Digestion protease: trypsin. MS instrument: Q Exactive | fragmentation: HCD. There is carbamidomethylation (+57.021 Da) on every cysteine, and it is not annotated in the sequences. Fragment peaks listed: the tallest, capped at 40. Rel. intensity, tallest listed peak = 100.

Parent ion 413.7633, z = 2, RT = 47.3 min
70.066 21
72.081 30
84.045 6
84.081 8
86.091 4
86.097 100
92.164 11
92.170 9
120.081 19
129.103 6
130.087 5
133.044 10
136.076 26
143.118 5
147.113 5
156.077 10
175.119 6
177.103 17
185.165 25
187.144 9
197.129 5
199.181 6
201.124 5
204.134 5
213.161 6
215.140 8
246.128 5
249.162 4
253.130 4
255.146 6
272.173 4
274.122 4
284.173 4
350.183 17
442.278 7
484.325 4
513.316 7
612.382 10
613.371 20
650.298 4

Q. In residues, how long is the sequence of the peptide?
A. Peptide length = 8 residues.

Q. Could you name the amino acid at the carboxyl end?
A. That is arginine (R).

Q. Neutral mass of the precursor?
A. 825.512 Da. Working: subtract the proton mass 1.00728 from the m/z, then multiply by 2.

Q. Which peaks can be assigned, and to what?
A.
ion	m/z
y1	175.119
y2	272.173
y4	442.278
y5	513.316
y6	612.382
b2	215.140
y2-NH3	255.146
b2-H2O	197.129
a2	187.144
internal TV	201.124
immonium P	70.066
immonium V	72.081
immonium L/I	86.097

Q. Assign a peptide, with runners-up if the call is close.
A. LTVAGLPR (0.99)